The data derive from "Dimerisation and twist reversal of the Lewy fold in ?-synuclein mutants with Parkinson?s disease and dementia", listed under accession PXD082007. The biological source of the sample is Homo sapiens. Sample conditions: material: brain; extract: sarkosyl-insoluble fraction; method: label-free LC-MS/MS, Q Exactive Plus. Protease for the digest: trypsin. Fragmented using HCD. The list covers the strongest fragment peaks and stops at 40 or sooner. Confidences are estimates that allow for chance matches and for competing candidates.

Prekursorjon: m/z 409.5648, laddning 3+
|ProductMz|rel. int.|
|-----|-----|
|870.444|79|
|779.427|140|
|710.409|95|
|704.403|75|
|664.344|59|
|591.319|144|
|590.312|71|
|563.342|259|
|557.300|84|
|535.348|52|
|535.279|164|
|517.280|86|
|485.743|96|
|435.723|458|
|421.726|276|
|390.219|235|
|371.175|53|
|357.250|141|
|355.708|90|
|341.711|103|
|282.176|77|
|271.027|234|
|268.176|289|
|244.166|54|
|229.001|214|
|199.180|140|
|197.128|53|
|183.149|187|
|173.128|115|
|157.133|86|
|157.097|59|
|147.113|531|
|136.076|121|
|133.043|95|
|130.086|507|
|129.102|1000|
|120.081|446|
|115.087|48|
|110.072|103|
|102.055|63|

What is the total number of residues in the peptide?
It has 10 residues.

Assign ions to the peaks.
immonium H at 110.07 | immonium F at 120.08 | y1-H2O at 129.10 | y1-NH3 at 130.09 | immonium C(cam) at 133.04 | y1 at 147.11 | b5^2+ at 282.18 | b6^2+ at 355.71 | y3 at 357.25 | int C[Carbamidomethyl]PI at 371.18 | b7^2+ at 435.72 | y4 at 517.28 | a5 at 535.35 | y9^2+ at 557.30 | b5 at 563.34 | y5 at 664.34 | b6 at 710.41 | b7 at 870.44

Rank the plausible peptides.
LVRGHFC[Carbamidomethyl]PIK
Certainty: 0.99

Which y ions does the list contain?
y1, y3, y4, y5 and y9.